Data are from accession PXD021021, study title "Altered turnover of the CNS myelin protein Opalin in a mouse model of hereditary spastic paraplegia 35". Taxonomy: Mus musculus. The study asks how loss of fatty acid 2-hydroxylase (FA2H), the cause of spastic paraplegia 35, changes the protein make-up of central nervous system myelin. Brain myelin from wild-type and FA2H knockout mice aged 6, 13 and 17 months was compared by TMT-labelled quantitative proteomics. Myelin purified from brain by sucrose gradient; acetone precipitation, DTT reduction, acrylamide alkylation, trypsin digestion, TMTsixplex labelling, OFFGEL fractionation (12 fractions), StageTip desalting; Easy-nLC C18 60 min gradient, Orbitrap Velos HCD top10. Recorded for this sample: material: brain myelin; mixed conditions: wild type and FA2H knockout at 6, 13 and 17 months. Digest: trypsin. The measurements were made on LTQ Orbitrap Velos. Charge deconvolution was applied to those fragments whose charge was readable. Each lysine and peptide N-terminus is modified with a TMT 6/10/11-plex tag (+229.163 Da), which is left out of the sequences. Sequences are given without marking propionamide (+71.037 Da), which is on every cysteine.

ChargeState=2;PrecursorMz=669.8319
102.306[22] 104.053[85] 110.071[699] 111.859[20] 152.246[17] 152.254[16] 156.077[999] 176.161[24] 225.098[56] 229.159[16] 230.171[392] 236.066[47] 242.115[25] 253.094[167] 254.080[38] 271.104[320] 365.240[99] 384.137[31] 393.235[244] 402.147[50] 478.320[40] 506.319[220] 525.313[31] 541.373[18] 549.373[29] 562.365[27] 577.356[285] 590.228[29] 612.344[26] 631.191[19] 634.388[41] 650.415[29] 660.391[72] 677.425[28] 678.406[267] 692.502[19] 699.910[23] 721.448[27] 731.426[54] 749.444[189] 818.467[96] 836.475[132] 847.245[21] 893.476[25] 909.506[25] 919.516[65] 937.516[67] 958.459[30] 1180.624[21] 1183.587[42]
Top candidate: YLATASTMDH
Conf.: 0.99
Modifications: only the fixed ones
Calculated mass: 1337.6488 Da
Precursor error: +0.3 ppm
Bond coverage: 9 of 9
Order taken from the database: none
Peak annotations:
- y1 +H, 156.08
- y2 +D, 271.10
- y3 +M, 402.15
- y5 +ST, 590.23
- b1 +Y, 393.24
- b2 +L, 506.32
- b3 +A, 577.36
- b4 +T, 678.41
- b5 +A, 749.44
- b6 +S, 836.48
- b7 +T, 937.52
- b9 +MD, 1183.59
- y2-18, 253.09
- y3-18, 384.14
- b4-18, 660.39
- b5-18, 731.43
- b6-18, 818.47
- b7-18, 919.52
- a1, 365.24
- a2, 478.32
- a5, 721.45
- M immonium, 104.05
- H immonium, 110.07
- intact tag, 230.17